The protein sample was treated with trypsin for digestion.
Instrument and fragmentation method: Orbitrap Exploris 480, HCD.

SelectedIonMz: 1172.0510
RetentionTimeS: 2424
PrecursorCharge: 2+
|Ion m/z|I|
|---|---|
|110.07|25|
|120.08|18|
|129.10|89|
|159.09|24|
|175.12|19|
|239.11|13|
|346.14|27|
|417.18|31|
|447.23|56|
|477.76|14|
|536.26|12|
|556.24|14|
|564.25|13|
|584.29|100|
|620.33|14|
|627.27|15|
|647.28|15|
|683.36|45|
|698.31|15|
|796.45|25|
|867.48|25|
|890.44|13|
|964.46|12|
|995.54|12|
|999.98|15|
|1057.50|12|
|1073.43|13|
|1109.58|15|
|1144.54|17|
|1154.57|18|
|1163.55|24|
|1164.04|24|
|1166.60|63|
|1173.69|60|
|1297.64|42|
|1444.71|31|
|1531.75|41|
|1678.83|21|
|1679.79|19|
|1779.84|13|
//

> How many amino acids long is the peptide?
A total of 21 residues.

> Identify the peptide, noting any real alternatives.
VMDAFTFSFMGNQALVHGSQR, 99%

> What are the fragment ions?
y1 at 175.12, y4 at 447.23, y5 at 584.29, y6 at 683.36, y7 at 796.45, y8 at 867.48, y9 at 995.54, y10 at 1109.58, y11 at 1166.60, y12 at 1297.64, y13 at 1444.71, y14 at 1531.75, y15 at 1678.83, y16 at 1779.84, y16(2+) at 890.44, b3 at 346.14, b4 at 417.18, b5 at 564.25, b6-H2O at 647.28, a5 at 536.26, p-NH3(2+) at 1163.55, imm. H at 110.07, imm. F at 120.08

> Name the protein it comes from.
Tetratricopeptide TPR_2 repeat protein (Amuc_0544, B2UP12), residues 337 to 357.

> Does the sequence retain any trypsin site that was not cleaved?
No missed sites.

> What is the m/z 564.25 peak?
The m/z 564.25 peak is b5, meaning the first 5 residues (VMDAF), charge 1+.